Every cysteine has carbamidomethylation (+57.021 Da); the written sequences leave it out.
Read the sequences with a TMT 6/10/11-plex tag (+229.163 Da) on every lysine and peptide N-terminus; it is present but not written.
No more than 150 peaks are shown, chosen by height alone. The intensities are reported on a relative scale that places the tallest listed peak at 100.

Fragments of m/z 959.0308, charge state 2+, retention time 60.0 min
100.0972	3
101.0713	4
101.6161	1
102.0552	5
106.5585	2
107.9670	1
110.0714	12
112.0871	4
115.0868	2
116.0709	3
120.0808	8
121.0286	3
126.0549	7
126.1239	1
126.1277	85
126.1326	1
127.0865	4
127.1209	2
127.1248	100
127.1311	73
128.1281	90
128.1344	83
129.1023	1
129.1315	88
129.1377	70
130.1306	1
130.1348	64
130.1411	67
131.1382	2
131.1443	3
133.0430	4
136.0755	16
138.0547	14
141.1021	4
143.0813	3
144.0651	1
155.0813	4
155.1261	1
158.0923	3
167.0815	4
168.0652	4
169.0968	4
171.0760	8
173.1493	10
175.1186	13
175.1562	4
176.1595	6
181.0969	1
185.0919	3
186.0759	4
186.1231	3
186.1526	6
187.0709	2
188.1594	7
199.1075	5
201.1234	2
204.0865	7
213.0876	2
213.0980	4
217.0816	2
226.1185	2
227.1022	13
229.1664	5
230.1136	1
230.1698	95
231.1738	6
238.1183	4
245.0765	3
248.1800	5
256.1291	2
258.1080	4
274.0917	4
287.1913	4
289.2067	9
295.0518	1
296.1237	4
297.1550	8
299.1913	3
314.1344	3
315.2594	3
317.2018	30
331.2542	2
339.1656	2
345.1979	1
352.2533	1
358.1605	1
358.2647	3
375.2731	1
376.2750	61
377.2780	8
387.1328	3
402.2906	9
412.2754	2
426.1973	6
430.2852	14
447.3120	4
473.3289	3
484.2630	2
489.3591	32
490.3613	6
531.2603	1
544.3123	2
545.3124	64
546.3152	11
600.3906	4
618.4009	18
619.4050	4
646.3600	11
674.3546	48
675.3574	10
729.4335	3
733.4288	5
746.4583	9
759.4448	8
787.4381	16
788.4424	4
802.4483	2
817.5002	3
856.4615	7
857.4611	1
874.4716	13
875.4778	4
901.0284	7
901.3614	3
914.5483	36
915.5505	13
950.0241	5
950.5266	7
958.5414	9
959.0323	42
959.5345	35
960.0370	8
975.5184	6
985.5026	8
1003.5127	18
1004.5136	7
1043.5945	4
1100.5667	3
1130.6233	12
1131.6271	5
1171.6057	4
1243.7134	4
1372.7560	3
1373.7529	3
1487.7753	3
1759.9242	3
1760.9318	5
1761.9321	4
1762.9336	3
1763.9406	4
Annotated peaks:
y1	376.2750
y2	489.3591
y3	618.4009
y4	746.4583
y5	817.5002
y6	914.5483
y7	1043.5945
y8	1130.6233
y9	1243.7134
y10	1372.7560
y11	1487.7753
b1	317.2018
b2	430.2852
b3	545.3124
b4	674.3546
b5	787.4381
b6	874.4716
b7	1003.5127
b8	1100.5667
b9	1171.6057
y1-H2O	358.2647
y3-H2O	600.3906
y4-NH3	729.4335
b2-H2O	412.2754
b6-H2O	856.4615
b7-H2O	985.5026
a1	289.2067
a2	402.2906
a4	646.3600
a5	759.4448
a7	975.5184
parent-H2O²⁺	950.0241
parent-NH3²⁺	950.5266
parent²⁺	959.0323
int PA-CO	141.1021
int PA	169.0968
int Q(+0.98)P-CO	199.1075
int IS	201.1234
int SQ(+0.98)	217.0816
int Q(+0.98)P	227.1022
int QE-CO	230.1136
int DE	245.0765
int QE	258.1080
int SQ(+0.98)P-H2O	296.1237
int PAQ	297.1550
int SQ(+0.98)P	314.1344
int LDE	358.1605
int Q(+0.98)PAQ	426.1973
Q immonium	101.0713
E immonium	102.0552
intact tag	230.1698
tag reporter	126.1239
tag reporter	126.1277
tag reporter	126.1326
tag reporter	127.1209
tag reporter	127.1248
tag reporter	127.1311
tag reporter	128.1281
tag reporter	128.1344
tag reporter	129.1315
tag reporter	129.1377
tag reporter	130.1306
tag reporter	130.1348
tag reporter	130.1411
tag reporter	131.1382
tag reporter	131.1443
intact tag 13C	231.1738
y1 13C	377.2780
y2 13C	490.3613
b3 13C	546.3152
y3 13C	619.4050
b4 13C	675.3574
b5 13C	788.4424
b6-H2O 13C	857.4611
b6 13C	875.4778
y6 13C	915.5505
parent²⁺ 13C	959.5345
parent²⁺ 13C2	960.0370
b7 13C	1004.5136
y8 13C	1131.6271
y10 13C	1373.7529
Top candidate: SLDEISQ(+0.98)PAQELK
Match confidence: 0.99
Other candidates: none found
Modifications: deamidation on Q7 | Explained intensity: 84% | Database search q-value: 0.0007 | From protein: Collagen alpha-3(VI) chain (COL6A3, P12111) | Residues: 561-573 | Taxon: Homo sapiens | Measured neutral mass: 1916.047 Da | Order not fixed by the main ion series: none

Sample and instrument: The specimen is from Homo sapiens. Sample conditions: run type: fraction series; material: corneal stroma tissue (surgical lenticule); clinical group: myopia; tmt channels: low myopia (3 pools) and high myopia (3 pools); fraction: fraction 2. Proteins were proteolysed with trypsin. Fragmentation was carried out by HCD, with Q Exactive as the instrument.